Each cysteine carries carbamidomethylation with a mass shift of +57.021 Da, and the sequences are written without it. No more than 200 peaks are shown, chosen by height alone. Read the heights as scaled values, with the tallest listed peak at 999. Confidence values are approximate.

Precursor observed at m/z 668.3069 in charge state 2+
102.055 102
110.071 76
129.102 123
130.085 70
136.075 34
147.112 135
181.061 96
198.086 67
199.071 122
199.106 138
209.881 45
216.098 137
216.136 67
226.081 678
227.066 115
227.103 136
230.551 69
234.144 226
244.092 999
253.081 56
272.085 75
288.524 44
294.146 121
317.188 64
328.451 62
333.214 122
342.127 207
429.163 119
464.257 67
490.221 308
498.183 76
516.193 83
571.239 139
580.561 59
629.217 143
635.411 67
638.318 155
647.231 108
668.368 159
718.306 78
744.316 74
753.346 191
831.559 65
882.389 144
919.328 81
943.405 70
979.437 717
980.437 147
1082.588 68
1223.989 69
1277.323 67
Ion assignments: 147.112: y1; 234.144: y2; 333.214: y3; 464.257: y4; 638.318: y6; 753.346: y7; 882.389: y8; 979.437: y9; 490.221: y9^2; 244.092: b2; 129.102: y1-H2O; 130.085: y1-NH3; 216.136: y2-H2O; 226.081: b2-H2O; 227.066: b2-NH3; 102.055: a1; 216.098: a2; 199.106: internal PE-CO; 227.103: internal PE; 342.127: internal PED; 429.163: internal PEDS; 516.193: internal PEDSS; 647.231: internal PEDSSM; 980.437: y9 13C
Top candidate: ENIPEDSSMVSK - very high, 99%
Chemical formula: C54H90N14O23S | Monoisotopic mass: 1334.6024 Da | Precursor mass error: -2.4 ppm | Cleavages seen: 9 of 11

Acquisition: Sample details: run type: standard. Precursors were fragmented using HCD. Origin: chemical peptide synthesis.